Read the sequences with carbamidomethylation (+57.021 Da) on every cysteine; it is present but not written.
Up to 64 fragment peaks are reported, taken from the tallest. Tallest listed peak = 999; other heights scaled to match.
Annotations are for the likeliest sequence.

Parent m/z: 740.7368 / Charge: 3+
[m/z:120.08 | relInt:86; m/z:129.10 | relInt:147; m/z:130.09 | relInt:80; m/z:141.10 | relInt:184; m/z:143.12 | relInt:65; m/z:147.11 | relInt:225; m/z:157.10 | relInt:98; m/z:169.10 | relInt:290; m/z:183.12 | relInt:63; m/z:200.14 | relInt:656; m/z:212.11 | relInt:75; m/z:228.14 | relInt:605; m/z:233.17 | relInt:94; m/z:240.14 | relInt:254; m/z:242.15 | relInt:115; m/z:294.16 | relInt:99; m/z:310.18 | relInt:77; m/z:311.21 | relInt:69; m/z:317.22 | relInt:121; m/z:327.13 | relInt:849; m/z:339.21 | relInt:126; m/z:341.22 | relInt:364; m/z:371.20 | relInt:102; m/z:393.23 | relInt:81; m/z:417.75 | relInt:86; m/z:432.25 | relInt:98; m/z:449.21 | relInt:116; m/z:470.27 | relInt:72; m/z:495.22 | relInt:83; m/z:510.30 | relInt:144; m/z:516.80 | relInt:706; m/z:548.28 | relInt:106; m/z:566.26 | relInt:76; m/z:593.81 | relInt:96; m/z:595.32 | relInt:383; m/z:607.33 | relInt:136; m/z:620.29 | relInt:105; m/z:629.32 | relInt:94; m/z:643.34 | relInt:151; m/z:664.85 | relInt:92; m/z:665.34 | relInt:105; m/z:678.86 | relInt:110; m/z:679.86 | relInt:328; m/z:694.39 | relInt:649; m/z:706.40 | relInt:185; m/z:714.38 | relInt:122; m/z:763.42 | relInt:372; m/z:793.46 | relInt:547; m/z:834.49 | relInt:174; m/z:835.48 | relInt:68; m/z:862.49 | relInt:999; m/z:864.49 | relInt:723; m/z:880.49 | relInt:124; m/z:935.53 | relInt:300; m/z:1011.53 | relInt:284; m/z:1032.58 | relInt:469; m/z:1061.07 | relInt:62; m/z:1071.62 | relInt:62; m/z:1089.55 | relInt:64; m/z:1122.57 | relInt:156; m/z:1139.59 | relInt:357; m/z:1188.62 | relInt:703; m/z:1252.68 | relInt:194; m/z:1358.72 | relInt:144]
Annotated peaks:
147.11	y1
317.22	y3
432.25	y4
595.32	y5
694.39	y6
793.46	y7
864.49	y8
935.53	y9
1032.58	y10
516.80	y10²⁺
1358.72	y14
679.86	y14²⁺
1061.07	y22²⁺
157.10	b2
371.20	b4
470.27	b5
706.40	b7
763.42	b8
862.49	b9
1188.62	b13
643.34	b14²⁺
678.86	b15²⁺
714.38	b16²⁺
130.09	y1-NH3
129.10	a2
141.10	int. PA-CO
169.10	int. PA
212.11	int. PGG
240.14	int. PAA
242.15	int. AAV
294.16	int. VHG
327.13	int. PGGD
339.21	int. PAAV
341.22	int. AAVV
393.23	int. VVHG
449.21	int. VYDA
495.22	int. PGGDPA
Peptide candidates:
- VGVDVVHGVPGGDPAAVVYDAVK (98%)
Precursor mass error: +13.5 ppm
Intensity explained: 71%
Backbone bonds with an ion: 16 of 22
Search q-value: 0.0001
Protein match: Signal recognition particle receptor FtsY (ftsY, A0A4R9CH62)
Organism: Carnobacterium divergens

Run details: Conditions of this sample: material: bacterial cells; medium: meat simulation medium; time: exponential growth phase. Digestion protease: trypsin. The mass spectrometer used was Q Exactive HF-X, with HCD as the fragmentation method.